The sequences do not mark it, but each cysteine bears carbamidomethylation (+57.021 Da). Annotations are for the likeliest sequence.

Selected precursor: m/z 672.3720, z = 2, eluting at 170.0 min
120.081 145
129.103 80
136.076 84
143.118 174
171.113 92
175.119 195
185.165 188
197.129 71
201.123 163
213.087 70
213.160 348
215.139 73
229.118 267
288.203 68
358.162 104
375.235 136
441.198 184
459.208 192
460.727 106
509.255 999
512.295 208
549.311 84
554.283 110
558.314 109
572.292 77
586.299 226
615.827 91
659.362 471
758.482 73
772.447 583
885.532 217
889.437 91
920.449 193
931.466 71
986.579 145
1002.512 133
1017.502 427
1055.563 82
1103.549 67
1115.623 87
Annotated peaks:
772.447	y(6)
659.362	y(5)
229.118	b(2)
885.532	y(7)
512.295	y(4)
175.119	y(1)
459.208	b(4)
441.198	b(4)-H2O
201.123	a(2)
986.579	y(8)
120.081	imm. F
375.235	y(3)
554.283	b(5)-H2O
558.314	y(9)^2+
358.162	b(3)
615.827	y(10)^2+
1115.623	y(9)
549.311	y(9)-H2O^2+
572.292	b(5)
215.139	internal TI
197.129	internal TI-H2O
288.203	y(2)
Peptide matches:
  LDETIIFHSLR (high, 99%)
PTMs: none | Explained intensity: 52% | Cleavages seen: 10 of 10 | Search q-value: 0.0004 | Order not fixed by the main ion series: none

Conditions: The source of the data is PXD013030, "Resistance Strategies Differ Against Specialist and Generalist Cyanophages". Conditions of this sample: organism: Synechococcus; treatment: cyanophage infection. Digestion of the proteins employed trypsin. Tandem mass spectra were obtained on Q Exactive by means of HCD fragmentation.